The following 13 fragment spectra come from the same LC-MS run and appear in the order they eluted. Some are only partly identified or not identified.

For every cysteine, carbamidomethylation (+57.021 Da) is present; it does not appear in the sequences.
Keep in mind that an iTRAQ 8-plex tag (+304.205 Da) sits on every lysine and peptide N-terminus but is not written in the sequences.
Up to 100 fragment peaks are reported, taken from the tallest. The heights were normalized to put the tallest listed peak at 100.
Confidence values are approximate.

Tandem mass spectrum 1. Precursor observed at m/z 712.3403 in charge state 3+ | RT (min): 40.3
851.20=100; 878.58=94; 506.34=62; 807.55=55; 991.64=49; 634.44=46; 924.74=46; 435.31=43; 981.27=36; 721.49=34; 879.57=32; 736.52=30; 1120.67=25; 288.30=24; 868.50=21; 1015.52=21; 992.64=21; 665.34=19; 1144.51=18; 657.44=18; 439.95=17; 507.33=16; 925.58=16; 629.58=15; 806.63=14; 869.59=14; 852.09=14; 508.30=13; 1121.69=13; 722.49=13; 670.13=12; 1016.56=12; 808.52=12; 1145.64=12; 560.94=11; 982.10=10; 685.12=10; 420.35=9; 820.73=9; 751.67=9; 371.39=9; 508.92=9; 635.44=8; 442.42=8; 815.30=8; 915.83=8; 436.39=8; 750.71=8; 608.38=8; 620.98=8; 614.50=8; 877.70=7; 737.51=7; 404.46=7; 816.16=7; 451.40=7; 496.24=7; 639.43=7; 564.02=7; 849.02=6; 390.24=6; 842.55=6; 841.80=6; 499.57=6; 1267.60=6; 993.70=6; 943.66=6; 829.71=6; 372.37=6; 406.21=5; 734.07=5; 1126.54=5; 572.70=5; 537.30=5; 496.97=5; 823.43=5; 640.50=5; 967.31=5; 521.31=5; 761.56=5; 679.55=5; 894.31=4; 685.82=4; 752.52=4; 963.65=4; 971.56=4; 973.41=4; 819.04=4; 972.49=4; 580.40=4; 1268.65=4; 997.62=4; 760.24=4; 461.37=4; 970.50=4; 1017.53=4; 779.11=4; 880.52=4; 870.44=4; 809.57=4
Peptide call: DTSGAAALEM[+31.9898]MSQAM[+15.9949]IR
Conf.: 75%
Alternative assignments: DTSGAAALEMM[+31.9898]SQAM[+15.9949]IR, probability 15%
Protein match: RNA polymerase II-associated factor 1 homolog (Paf1, Q4V886)
Location: 231-247
Explained peaks, assuming the first: 288.30 (y2), 435.31 (y3), 506.34 (y4), 634.44 (y5), 721.49 (y6), 1015.52 (y8), 1144.51 (y9), 629.58 (y10(2+)), 420.35 (b1), 521.31 (b2), 608.38 (b3), 807.55 (b6), 878.58 (b7), 439.95 (b7(2+)), 991.64 (b8), 1120.67 (b9), 560.94 (b9(2+)), 751.67 (b12(2+)), 851.20 (b14(2+)), 924.74 (b15(2+)), 981.27 (b16(2+)), 1126.54 (y9-H2O), 806.63 (b13-H2O(2+)), 580.40 (a3), 436.39 (y3 iso1), 507.33 (y4 iso1), 635.44 (y5 iso1), 722.49 (y6 iso1), 808.52 (b6 iso1), 879.57 (b7 iso1), 992.64 (b8 iso1), 1016.56 (y8 iso1), 1121.69 (b9 iso1), 1145.64 (y9 iso1)

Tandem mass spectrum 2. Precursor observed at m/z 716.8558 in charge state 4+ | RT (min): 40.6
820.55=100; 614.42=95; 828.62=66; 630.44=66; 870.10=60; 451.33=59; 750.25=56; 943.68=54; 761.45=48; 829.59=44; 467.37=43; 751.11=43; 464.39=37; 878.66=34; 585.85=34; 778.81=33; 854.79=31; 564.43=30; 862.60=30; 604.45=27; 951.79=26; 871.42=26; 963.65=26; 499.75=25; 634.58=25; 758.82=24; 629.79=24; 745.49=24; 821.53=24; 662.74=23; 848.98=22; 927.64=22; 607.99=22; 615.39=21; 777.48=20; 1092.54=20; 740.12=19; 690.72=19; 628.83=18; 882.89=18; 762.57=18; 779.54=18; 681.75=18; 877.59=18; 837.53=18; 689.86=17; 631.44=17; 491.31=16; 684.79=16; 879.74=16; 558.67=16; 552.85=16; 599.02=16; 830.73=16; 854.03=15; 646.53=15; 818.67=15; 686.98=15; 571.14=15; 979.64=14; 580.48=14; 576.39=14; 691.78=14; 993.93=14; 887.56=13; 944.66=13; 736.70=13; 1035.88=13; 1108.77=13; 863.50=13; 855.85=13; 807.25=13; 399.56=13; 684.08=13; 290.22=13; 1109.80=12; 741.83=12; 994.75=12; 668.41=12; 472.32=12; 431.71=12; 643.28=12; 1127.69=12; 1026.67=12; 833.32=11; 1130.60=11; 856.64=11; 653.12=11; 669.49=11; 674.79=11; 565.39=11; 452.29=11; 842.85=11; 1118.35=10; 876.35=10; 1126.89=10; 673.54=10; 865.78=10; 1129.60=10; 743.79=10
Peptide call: GLGHEEAESADVGTVETTM[+31.9898]YK
Conf.: 85%
Alternative assignments: none close
PTMs: dioxidation on M19
Backbone bonds with an ion: 10 of 20
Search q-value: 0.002
Protein match: Interferon gamma inducible protein, isoform CRA_a (Ifi47, A6HDU9)
Location: 108-128
Explained peaks: 451.33 (y1), 614.42 (y2), 777.48 (y3), 878.66 (y4), 979.64 (y5), 1108.77 (y6), 927.64 (b6), 464.39 (b6(2+)), 1127.69 (b8), 564.43 (b8(2+)), 607.99 (b9(2+)), 750.25 (b12(2+)), 943.68 (b16(2+)), 820.55 (b14-H2O(2+)), 778.81 (b13(2+) or y18(3+)), 452.29 (y1 iso1), 615.39 (y2 iso1), 879.74 (y4 iso1)

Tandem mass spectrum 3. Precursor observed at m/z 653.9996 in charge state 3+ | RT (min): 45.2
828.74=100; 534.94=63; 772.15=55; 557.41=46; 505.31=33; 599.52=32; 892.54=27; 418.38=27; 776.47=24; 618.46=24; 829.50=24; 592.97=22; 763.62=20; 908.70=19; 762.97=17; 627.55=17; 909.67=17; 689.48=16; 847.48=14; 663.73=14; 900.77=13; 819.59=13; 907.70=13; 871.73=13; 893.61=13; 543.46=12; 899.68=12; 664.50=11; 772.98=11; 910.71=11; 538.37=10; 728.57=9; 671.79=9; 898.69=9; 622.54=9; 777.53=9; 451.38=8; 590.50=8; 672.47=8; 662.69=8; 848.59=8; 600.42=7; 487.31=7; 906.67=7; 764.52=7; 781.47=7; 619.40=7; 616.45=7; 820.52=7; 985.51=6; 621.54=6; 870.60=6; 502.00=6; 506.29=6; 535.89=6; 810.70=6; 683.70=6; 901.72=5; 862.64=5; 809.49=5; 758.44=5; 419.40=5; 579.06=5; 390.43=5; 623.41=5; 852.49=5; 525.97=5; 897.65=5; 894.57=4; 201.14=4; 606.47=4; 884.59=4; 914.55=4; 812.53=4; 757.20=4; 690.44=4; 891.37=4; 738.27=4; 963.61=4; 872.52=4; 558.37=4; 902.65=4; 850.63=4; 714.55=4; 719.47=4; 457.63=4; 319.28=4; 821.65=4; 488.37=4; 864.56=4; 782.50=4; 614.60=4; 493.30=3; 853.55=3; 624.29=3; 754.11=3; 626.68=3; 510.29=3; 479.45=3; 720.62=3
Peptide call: LSEEEAQASAISVGSR and a sodium ion in place of a proton (+21.982 Da), position not fixed by the fragments
Conf.: 90%
Alternative assignments: none close
Explained peaks: 319.28 (y3), 505.31 (y5), 618.46 (y6), 689.48 (y7), 776.47 (y8), 847.48 (y9), 599.52 (y12(2+)), 663.73 (y13(2+)), 914.55 (b5), 985.51 (b6), 557.41 (b7(2+)), 592.97 (b8(2+)), 671.79 (b10(2+)), 590.50 (y12-H2O(2+)), 616.45 (b3-H2O), 627.55 (b9-H2O(2+)), 606.47 (a3), 418.38 (b1 or y4), 728.57 (y14(2+) or b11(2+)), 762.97 (b12-H2O(2+) or y15-H2O(2+)), 772.15 (y15(2+) or b12(2+)), 506.29 (y5 iso1), 619.40 (y6 iso1), 690.44 (y7 iso1), 777.53 (y8 iso1), 848.59 (y9 iso1)

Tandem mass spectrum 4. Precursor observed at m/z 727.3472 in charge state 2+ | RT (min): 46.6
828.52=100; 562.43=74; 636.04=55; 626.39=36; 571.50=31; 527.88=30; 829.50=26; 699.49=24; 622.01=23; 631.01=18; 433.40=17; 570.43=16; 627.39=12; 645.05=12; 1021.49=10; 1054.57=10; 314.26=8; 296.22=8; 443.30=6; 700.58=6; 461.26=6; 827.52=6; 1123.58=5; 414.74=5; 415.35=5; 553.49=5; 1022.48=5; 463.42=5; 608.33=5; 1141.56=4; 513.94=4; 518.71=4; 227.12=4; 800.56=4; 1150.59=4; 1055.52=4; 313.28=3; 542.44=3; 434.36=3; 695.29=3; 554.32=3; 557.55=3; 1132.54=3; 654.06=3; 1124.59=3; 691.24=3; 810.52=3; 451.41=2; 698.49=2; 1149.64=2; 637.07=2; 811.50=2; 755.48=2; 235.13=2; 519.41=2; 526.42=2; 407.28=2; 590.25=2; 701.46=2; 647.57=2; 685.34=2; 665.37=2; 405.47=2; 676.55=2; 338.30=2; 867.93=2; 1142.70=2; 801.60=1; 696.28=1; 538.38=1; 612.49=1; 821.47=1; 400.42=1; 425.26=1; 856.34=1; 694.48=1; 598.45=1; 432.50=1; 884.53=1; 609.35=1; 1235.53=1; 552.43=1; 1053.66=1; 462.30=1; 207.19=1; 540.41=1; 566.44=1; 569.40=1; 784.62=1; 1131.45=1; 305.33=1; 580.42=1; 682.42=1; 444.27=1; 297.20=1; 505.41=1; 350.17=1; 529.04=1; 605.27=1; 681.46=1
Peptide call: QHEEPESFF
Conf.: 99%
Alternative assignments: none close
PTMs: only the fixed ones
Backbone bonds with an ion: 7 of 8
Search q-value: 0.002
Explained peaks: 313.28 (y2), 626.39 (y5), 1021.49 (y8), 433.40 (b1), 570.43 (b2), 699.49 (b3), 828.52 (b4), 1054.57 (b6), 527.88 (b6(2+)), 1141.56 (b7), 571.50 (b7(2+)), 645.05 (b8(2+)), 296.22 (y2-NH3), 608.33 (y5-H2O), 553.49 (b2-NH3), 810.52 (b4-H2O), 1123.58 (b7-H2O), 562.43 (b7-H2O(2+)), 636.04 (b8-H2O(2+)), 542.44 (a2), 800.56 (a4), 434.36 (b1 iso1), 609.35 (y5-H2O iso1), 627.39 (y5 iso1), 700.58 (b3 iso1), 829.50 (b4 iso1), 1022.48 (y8 iso1), 1055.52 (b6 iso1), 1142.70 (b7 iso1)

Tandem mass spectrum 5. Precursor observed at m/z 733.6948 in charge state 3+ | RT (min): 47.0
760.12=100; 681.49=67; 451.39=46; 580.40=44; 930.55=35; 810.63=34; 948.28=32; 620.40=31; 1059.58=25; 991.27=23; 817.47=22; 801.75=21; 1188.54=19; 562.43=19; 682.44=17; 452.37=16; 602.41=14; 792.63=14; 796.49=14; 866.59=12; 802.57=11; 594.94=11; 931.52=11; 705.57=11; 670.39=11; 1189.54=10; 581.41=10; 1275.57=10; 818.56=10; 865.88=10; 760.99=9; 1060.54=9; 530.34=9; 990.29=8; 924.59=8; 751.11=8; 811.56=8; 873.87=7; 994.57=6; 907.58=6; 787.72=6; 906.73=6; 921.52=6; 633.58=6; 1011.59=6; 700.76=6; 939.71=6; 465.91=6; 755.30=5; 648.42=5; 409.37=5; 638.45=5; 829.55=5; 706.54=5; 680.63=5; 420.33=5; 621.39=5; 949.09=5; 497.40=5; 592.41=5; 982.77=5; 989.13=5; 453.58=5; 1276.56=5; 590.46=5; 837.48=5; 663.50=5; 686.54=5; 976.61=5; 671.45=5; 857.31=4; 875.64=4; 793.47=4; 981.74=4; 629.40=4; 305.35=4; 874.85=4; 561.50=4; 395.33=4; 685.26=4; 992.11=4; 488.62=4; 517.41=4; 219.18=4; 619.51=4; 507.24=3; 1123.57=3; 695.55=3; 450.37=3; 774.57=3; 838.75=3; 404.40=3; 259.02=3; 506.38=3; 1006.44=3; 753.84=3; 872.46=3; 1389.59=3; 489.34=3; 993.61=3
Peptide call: M[+15.9949]W[+31.9898]FLEESNETEK
Conf.: 90%
Alternative assignments: none close
PTMs: oxidation on M1 and dioxidation on W2
Backbone bonds with an ion: 9 of 11
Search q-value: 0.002
Explained peaks: 451.39 (y1), 580.40 (y2), 681.49 (y3), 924.59 (y5), 1011.59 (y6), 506.38 (y6(2+)), 670.39 (b2), 817.47 (b3), 930.55 (b4), 1059.58 (b5), 530.34 (b5(2+)), 1188.54 (b6), 594.94 (b6(2+)), 1275.57 (b7), 638.45 (b7(2+)), 760.12 (b9(2+)), 663.50 (y3-H2O), 907.58 (y5-NH3), 993.61 (y6-H2O), 751.11 (b9-H2O(2+)), 810.63 (b10(2+) or y4), 581.41 (y2 iso1), 671.45 (b2 iso1), 682.44 (y3 iso1), 818.56 (b3 iso1), 931.52 (b4 iso1), 1060.54 (b5 iso1), 1189.54 (b6 iso1), 1276.56 (b7 iso1)

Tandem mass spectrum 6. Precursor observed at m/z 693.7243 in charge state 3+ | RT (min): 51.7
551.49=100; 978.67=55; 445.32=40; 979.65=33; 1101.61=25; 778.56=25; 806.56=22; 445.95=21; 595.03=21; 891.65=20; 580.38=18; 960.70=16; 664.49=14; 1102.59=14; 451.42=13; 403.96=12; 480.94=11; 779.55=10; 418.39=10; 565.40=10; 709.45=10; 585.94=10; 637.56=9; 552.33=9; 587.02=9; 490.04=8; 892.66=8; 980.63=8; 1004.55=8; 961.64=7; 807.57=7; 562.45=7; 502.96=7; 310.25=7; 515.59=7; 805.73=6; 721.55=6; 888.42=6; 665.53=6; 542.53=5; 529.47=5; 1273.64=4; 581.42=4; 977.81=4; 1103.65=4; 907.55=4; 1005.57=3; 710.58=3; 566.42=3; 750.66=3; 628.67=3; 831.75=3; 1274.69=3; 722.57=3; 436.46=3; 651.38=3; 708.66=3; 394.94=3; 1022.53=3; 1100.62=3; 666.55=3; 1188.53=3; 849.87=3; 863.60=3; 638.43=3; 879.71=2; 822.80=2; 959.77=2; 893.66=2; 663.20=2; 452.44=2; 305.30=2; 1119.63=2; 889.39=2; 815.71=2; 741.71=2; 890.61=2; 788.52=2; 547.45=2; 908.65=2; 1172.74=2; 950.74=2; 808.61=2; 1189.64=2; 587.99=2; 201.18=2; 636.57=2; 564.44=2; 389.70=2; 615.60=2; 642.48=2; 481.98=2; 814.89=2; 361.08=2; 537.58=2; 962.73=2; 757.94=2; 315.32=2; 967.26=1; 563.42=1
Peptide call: IFVGGLSPD[-18.0106]TPEEK
Conf.: 65%
Alternative assignments: IFVGGLSPDT[-18.0106]PEEK, probability 10%
Explained peaks, assuming the first: 451.42 (y1), 580.38 (y2), 709.45 (y3), 806.56 (y4), 403.96 (y4(2+)), 907.55 (y5), 1004.55 (y6), 502.96 (y6(2+)), 1101.61 (y7), 551.49 (y7(2+)), 595.03 (y8(2+)), 651.38 (y9(2+)), 708.66 (y11(2+)), 831.75 (y13(2+)), 418.39 (b1), 565.40 (b2), 664.49 (b3), 721.55 (b4), 778.56 (b5), 891.65 (b6), 978.67 (b7), 490.04 (b7(2+)), 1172.74 (b9), 637.56 (b10(2+)), 562.45 (y2-H2O), 585.94 (y8-H2O(2+)), 960.70 (b7-H2O), 480.94 (b7-H2O(2+)), 863.60 (a6), 452.44 (y1 iso1), 563.42 (y2-H2O iso1), 566.42 (b2 iso1), 581.42 (y2 iso1), 665.53 (b3 iso1), 710.58 (y3 iso1), 722.57 (b4 iso1), 779.55 (b5 iso1), 807.57 (y4 iso1), 892.66 (b6 iso1), 908.65 (y5 iso1), 961.64 (b7-H2O iso1), 979.65 (b7 iso1), 1005.57 (y6 iso1), 1102.59 (y7 iso1)

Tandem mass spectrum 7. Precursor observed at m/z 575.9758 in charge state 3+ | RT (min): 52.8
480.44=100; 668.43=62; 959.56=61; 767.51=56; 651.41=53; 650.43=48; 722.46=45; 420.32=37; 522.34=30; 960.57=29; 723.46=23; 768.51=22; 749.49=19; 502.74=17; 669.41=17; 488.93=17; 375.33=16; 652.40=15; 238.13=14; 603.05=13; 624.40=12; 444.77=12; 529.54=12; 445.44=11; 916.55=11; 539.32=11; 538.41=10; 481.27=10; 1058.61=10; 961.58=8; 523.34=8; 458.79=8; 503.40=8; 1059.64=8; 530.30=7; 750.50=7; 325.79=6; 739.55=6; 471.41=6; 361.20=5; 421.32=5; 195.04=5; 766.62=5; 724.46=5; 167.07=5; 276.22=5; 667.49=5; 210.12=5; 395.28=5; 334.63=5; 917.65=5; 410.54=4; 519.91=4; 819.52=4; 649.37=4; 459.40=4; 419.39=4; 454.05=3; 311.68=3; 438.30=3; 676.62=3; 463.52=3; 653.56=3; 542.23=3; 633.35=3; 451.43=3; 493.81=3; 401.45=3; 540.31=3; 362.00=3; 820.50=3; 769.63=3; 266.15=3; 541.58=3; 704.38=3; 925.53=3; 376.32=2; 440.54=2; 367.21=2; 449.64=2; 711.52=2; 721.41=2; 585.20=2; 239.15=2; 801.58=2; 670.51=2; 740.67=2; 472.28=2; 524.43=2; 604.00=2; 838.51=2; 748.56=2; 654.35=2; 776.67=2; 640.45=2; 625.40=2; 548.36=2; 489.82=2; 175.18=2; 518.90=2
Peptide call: DFTVAS[-18.0106]PAEFVTR
Conf.: 85%
Alternative assignments: none close
PTMs: dehydration on S6
Backbone bonds with an ion: 11 of 12
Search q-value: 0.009
Explained peaks: 175.18 (y1), 276.22 (y2), 375.33 (y3), 522.34 (y4), 651.41 (y5), 722.46 (y6), 819.52 (y7), 444.77 (y8(2+)), 959.56 (y9), 480.44 (y9(2+)), 1058.61 (y10), 420.32 (b1), 668.43 (b3), 767.51 (b4), 838.51 (b5), 502.74 (b7(2+)), 538.41 (b8(2+)), 603.05 (b9(2+)), 650.43 (b3-H2O), 749.49 (b4-H2O), 529.54 (b8-H2O(2+)), 539.32 (a2), 376.32 (y3 iso1), 421.32 (b1 iso1), 523.34 (y4 iso1), 652.40 (y5 iso1), 669.41 (b3 iso1), 723.46 (y6 iso1), 750.50 (b4-H2O iso1), 768.51 (b4 iso1), 960.57 (y9 iso1), 1059.64 (y10 iso1)

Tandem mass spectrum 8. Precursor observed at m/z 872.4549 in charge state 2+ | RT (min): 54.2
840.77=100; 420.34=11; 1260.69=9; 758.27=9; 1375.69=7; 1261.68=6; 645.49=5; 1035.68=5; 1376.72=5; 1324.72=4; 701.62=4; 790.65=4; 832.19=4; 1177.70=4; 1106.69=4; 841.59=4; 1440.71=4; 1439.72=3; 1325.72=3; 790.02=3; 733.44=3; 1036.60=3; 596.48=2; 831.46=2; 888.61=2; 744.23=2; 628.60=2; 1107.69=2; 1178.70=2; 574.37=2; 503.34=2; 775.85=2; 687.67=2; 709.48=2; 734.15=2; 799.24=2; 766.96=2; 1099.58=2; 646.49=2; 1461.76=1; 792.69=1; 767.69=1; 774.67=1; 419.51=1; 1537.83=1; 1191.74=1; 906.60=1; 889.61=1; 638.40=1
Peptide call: DM[+15.9949]AAFNERPIIF
Conf.: 90%
Alternative assignments: none close
PTMs: oxidation on M2
Backbone bonds with an ion: 8 of 11
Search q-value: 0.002
Protein match: NADP-dependent malic enzyme (Me1, P13697)
Location: 393-404
Explained peaks: 645.49 (y5), 888.61 (y7), 1035.68 (y8), 1106.69 (y9), 1177.70 (y10), 420.34 (b1), 638.40 (b3), 709.48 (b4), 1099.58 (b7), 733.44 (b10(2+)), 790.02 (b11(2+)), 646.49 (y5 iso1), 889.61 (y7 iso1), 1036.60 (y8 iso1), 1107.69 (y9 iso1), 1178.70 (y10 iso1)

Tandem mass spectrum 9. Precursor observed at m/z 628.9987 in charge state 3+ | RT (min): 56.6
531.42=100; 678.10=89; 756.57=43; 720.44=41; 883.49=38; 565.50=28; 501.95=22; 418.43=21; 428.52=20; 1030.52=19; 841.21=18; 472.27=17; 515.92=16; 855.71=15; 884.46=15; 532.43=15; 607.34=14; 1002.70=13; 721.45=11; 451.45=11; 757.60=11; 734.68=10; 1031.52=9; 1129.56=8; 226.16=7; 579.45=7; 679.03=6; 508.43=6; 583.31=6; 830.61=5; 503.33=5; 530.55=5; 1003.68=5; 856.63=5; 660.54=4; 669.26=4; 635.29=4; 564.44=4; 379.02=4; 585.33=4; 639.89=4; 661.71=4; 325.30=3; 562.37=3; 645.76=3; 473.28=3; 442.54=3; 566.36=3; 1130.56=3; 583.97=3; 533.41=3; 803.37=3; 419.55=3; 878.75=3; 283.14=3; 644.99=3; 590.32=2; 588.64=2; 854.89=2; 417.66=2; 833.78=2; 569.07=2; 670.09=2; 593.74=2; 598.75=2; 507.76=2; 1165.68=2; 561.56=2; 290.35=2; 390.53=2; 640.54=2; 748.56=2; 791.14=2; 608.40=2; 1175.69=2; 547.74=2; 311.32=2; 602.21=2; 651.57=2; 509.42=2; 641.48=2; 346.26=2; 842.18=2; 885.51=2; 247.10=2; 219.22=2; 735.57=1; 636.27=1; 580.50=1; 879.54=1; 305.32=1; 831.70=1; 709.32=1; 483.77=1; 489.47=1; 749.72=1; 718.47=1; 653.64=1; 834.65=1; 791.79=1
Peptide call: LLPQVM[+15.9949]YLD[-18.0106]GYDR
Conf.: 60%
Alternative assignments: LLPQVM[+15.9949]YLDGYD[-18.0106]R, probability 25%
Protein match: Acidic leucine-rich nuclear phosphoprotein 32 family member A (Anp32a, P49911)
Location: 138-150
Explained peaks, assuming the first: 607.34 (y5), 720.44 (y6), 883.49 (y7), 442.54 (y7(2+)), 1030.52 (y8), 515.92 (y8(2+)), 1129.56 (y9), 565.50 (y9(2+)), 678.10 (y11(2+)), 734.68 (y12(2+)), 418.43 (b1), 531.42 (b2), 756.57 (b4), 855.71 (b5), 428.52 (b5(2+)), 1002.70 (b6), 501.95 (b6(2+)), 590.32 (y5-NH3), 419.55 (b1 iso1), 532.43 (b2 iso1), 608.40 (y5 iso1), 721.45 (y6 iso1), 757.60 (b4 iso1), 856.63 (b5 iso1), 884.46 (y7 iso1), 1003.68 (b6 iso1), 1031.52 (y8 iso1), 1130.56 (y9 iso1)

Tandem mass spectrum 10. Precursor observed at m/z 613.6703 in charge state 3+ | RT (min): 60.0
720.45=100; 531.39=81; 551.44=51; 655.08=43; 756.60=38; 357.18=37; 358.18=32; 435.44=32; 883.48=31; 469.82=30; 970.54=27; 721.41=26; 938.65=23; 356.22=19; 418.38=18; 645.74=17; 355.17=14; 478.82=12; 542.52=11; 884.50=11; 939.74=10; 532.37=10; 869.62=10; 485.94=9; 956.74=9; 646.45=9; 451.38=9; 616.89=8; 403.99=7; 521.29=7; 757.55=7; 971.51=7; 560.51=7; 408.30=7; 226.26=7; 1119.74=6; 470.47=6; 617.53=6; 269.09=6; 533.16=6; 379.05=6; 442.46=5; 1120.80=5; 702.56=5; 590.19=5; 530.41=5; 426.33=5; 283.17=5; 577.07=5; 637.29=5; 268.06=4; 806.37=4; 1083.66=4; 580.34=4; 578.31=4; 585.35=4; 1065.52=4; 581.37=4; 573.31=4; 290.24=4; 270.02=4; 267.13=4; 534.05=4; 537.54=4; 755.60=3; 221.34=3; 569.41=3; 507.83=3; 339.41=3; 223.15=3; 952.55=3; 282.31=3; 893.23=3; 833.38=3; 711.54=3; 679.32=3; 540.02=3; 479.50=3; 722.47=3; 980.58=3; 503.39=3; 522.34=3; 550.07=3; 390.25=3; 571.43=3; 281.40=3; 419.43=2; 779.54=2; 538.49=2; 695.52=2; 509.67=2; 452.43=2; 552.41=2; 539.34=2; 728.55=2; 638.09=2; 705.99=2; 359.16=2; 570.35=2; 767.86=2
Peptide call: LLPQLSYLD[-18.0106]GYDR
Conf.: 75%
Alternative assignments: LLPQLSYLDGYD[-18.0106]R, probability 10%
Protein match: Acidic leucine-rich nuclear phosphoprotein 32 family member B (Anp32b, Q9EST6)
Location: 138-150
Explained peaks, assuming the first: 290.24 (y2), 720.45 (y6), 883.48 (y7), 970.54 (y8), 485.94 (y8(2+)), 1083.66 (y9), 542.52 (y9(2+)), 655.08 (y11(2+)), 418.38 (b1), 531.39 (b2), 756.60 (b4), 869.62 (b5), 435.44 (b5(2+)), 956.74 (b6), 478.82 (b6(2+)), 1119.74 (b7), 938.65 (b6-H2O), 469.82 (b6-H2O(2+)), 551.44 (b7-H2O(2+)), 419.43 (b1 iso1), 532.37 (b2 iso1), 721.41 (y6 iso1), 757.55 (b4 iso1), 884.50 (y7 iso1), 939.74 (b6-H2O iso1), 971.51 (y8 iso1), 1120.80 (b7 iso1)

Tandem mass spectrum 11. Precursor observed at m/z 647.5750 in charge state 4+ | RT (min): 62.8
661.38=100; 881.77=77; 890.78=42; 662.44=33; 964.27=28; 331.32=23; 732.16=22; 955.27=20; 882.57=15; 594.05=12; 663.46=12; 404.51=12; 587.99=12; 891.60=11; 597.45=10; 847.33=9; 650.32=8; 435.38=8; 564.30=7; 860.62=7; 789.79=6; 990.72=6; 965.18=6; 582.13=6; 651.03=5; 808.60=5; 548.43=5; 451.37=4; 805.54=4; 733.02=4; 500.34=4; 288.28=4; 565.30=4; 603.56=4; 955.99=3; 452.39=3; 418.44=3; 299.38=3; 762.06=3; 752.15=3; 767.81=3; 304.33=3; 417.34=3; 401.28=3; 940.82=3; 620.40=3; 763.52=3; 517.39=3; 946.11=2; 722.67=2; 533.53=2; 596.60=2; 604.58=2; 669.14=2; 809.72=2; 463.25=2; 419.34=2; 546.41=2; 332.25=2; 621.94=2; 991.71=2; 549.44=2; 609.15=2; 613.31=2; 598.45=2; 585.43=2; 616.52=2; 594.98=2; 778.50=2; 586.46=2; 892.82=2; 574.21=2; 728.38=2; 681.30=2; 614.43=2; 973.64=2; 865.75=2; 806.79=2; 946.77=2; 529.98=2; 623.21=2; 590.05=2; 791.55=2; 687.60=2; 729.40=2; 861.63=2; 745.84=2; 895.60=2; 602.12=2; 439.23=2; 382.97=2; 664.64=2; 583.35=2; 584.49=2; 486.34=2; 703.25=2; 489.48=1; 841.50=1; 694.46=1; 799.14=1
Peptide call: FLEQVHQLYDDSFPM[+15.9949]EIR
Conf.: 65%
Alternative assignments: FLEQVHQLYDDSFP[+15.9949]MEIR, probability 10%
Explained peaks, assuming the first: 288.28 (y2), 417.34 (y3), 564.30 (y4), 661.38 (y5), 331.32 (y5(2+)), 594.05 (b7(2+)), 650.32 (b8(2+)), 732.16 (b9(2+)), 847.33 (b11(2+)), 890.78 (b12(2+)), 964.27 (b13(2+)), 881.77 (b12-H2O(2+)), 955.27 (b13-H2O(2+)), 662.44 (y5 iso1)

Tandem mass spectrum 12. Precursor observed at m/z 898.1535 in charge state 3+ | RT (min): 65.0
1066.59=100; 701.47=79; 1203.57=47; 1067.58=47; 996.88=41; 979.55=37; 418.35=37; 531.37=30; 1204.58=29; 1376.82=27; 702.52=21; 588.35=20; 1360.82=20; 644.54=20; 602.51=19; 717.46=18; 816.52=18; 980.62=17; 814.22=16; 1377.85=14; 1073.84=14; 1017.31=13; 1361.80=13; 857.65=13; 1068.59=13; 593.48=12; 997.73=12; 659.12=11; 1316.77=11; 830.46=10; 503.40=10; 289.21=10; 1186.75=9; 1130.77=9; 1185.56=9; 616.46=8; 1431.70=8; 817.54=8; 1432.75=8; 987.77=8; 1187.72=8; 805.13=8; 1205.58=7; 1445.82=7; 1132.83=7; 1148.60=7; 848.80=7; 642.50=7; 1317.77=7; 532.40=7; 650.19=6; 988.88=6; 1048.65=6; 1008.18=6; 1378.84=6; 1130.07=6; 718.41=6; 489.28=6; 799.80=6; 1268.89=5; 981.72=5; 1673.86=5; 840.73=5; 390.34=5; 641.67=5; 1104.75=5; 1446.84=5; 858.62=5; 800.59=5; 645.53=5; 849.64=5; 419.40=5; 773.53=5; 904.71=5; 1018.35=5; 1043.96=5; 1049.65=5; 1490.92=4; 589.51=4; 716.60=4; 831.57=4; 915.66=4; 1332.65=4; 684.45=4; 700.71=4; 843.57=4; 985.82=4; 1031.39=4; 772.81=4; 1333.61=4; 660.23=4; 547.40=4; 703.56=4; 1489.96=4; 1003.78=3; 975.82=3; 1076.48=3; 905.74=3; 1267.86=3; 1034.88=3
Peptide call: no reliable match

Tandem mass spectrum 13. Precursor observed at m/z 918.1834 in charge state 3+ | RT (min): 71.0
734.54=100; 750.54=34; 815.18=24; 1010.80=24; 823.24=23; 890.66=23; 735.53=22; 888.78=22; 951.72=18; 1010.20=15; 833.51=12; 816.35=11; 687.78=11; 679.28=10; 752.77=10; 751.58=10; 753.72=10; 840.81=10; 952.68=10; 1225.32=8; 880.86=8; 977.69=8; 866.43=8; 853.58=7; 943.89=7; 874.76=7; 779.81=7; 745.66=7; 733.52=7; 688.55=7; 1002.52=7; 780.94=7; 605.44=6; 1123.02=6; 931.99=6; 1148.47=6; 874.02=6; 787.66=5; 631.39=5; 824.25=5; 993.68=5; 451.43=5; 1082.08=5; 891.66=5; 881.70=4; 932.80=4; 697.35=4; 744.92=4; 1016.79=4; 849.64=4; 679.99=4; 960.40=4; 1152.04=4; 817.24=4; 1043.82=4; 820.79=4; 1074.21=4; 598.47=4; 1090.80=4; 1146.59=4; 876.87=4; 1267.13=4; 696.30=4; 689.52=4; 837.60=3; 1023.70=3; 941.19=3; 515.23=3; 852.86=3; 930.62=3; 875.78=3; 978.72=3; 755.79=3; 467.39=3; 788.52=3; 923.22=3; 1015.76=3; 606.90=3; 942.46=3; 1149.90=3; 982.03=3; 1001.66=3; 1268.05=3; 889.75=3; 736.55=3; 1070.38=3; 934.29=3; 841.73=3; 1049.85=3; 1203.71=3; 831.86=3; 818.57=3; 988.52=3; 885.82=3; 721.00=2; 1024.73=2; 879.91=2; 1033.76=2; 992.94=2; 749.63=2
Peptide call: unidentified

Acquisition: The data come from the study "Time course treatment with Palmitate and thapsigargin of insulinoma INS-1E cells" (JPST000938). The specimen is from Rattus rattus. Rat INS-1E insulinoma cells were treated with palmitate or thapsigargin over a time course (0, 4, 16, 24 h) in biological duplicate, each set labelled with iTRAQ 8-plex. The study maps the beta-cell proteome response to lipotoxicity and ER stress. Protein digestion was performed with trypsin. These are CID spectra acquired on LTQ Orbitrap Velos. The fragment scans are low resolution (about ±0.5 m/z).